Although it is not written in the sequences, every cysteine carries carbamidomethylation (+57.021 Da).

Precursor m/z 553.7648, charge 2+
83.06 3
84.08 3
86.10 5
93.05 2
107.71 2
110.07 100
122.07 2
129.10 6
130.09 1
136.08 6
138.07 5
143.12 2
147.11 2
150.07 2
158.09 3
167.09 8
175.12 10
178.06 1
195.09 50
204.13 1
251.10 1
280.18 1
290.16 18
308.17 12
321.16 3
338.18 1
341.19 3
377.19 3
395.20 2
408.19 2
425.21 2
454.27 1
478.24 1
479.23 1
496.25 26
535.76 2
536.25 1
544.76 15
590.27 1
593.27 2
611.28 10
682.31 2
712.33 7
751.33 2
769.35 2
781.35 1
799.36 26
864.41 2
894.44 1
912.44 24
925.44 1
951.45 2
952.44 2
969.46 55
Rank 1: HGLSTDASYR
Estimated confidence: firm
Mods: none; Formula: C46H71N15O17; Matched intensity: 91%; Bond coverage: 9 of 9; Protein's organism: Segatella baroniae
Fragment ions: {"110.07": "imm H", "969.46": "y9", "195.09": "b2", "496.25": "b5", "799.36": "y7", "912.44": "y8", "290.16": "b3-H2O", "544.76": "p-H2O++", "308.17": "b3", "175.12": "y1", "611.28": "b6", "167.09": "a2", "712.33": "y6", "136.08": "imm Y", "86.10": "imm L/I", "158.09": "y1-NH3", "321.16": "y2-NH3", "377.19": "b4-H2O", "951.45": "y9-H2O", "769.35": "b8", "593.27": "b6-H2O", "395.20": "b4", "408.19": "y3-NH3", "952.44": "y9-NH3", "751.33": "b8-H2O", "425.21": "y3", "682.31": "b7", "280.18": "a3", "338.18": "y2", "781.35": "y7-H2O", "251.10": "int(SY)", "478.24": "b5-H2O", "894.44": "y8-H2O", "479.23": "y4-NH3"}

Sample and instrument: Organism: Segatella baroniae B14. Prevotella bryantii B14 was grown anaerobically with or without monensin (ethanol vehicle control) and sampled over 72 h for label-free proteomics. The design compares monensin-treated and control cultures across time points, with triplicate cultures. Recorded for this sample: strain: B14; material: cells; medium: M2-B. The proteins were cleaved with trypsin. How were the spectra acquired? On Q Exactive HF, using HCD.